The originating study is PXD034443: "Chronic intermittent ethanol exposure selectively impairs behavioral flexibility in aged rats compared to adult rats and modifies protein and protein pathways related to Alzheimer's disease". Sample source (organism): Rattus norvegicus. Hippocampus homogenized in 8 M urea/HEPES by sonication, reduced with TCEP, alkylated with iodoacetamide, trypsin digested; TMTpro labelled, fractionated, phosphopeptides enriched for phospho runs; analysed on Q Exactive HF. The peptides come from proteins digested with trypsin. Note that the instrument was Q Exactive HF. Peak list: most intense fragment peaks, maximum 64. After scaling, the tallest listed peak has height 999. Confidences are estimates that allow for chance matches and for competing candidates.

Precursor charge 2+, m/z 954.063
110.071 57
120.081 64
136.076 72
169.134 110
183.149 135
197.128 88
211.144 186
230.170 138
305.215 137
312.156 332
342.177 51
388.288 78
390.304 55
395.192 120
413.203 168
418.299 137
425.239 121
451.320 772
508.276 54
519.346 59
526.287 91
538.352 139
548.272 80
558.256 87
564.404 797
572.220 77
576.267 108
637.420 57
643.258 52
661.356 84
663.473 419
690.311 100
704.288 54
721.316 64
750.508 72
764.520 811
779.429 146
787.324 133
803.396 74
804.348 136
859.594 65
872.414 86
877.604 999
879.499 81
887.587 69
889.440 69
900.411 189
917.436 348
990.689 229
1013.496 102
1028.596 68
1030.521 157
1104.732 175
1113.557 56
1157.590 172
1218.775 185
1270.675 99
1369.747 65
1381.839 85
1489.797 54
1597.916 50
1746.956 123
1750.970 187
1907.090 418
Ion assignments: 451.32: y1; 564.40: y2; 663.47: y3; 764.52: y4; 877.60: y5; 990.69: y6; 1104.73: y7; 1218.78: y8; 1381.84: y9; 1597.92: y11; 211.14: b2; 425.24: b4; 526.29: b5; 803.40: b7; 917.44: b8; 1030.52: b9; 859.59: y5-H2O; 508.28: b5-H2O; 900.41: b8-NH3; 1013.50: b9-NH3; 183.15: a2; 889.44: a8; 169.13: int PV-CO; 197.13: int PV; 312.16: int PVD; 342.18: int NNI; 413.20: int PVDT; 576.27: int PVDTY; 690.31: int PVDTYN; 136.08: imm Y; 305.22: tag ion
Interpretation: IPVDTYNNILTVLK(+304.21) (prob. 0.99)
Modifications: a TMTpro tag on K14
Explained intensity: 68%
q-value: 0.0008
Species: Rattus norvegicus